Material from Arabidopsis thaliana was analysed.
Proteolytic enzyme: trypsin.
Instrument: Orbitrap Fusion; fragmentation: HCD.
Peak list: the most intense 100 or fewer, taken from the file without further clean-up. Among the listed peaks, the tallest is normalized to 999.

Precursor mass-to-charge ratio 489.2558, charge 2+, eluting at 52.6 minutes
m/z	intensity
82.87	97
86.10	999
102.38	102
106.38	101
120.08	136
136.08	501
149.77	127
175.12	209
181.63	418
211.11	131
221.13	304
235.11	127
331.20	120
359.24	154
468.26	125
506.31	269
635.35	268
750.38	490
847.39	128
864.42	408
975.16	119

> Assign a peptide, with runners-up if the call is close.
INDEFALR
Probability: 99%

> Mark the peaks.
175.12 [y1 +R]; 359.24 [y3 +AL]; 506.31 [y4 +F]; 635.35 [y5 +E]; 750.38 [y6 +D]; 864.42 [y7 +N]; 847.39 [y7-17]; 211.11 [b2-17]; 86.10 [L/I immonium]; 120.08 [F immonium]